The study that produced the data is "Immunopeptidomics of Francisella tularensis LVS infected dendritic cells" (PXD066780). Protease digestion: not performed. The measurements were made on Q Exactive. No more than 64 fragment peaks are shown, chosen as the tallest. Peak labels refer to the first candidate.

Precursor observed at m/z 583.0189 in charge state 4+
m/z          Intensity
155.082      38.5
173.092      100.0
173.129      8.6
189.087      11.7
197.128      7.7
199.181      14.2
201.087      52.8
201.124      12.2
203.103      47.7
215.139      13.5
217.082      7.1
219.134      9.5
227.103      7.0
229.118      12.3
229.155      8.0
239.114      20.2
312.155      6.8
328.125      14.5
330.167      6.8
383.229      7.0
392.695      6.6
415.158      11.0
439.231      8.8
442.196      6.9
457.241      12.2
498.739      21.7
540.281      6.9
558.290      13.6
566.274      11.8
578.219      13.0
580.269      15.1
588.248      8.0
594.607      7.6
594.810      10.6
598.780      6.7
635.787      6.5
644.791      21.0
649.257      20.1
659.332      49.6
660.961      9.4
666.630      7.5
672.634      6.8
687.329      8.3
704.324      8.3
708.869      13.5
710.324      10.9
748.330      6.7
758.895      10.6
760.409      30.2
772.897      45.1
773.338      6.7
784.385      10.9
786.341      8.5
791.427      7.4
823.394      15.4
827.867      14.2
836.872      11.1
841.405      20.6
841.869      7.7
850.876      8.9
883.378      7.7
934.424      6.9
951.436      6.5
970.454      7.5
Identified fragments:
  173.09 a2+
  201.09 b2+
  201.12 y2-H2O+
  219.13 y2+
  312.16 int. LDT-H2O
  330.17 int. LDT
  392.70 y7++
  439.23 y4-H2O+
  457.24 y4+
  540.28 y5-H2O+
  558.29 y5+
  598.78 b10++
  672.63 y17+++
  687.33 y6+
  710.32 y18+++
  773.34 b13++
  784.39 y7+
  823.39 y8-H2O+
  841.41 y8+
  841.87 y14-H2O++
  850.88 y14++
  970.45 y9+
Proposed peptide: AELDTVC(+57.02)RHNYEGPETHTSL
Estimated confidence: near certain
Not ruled out: none in contention
PTMs: carbamidomethylation on C7 | Calculated monoisotopic mass: 2328.0441 Da | Precursor mass error: +1.0 ppm | Bonds covered: 11 of 19 | Observed mass: 2328.046 Da | Order not fixed by the main ion series: A1-E2, D4-V6, C7-N10, H17-T18, S19-L20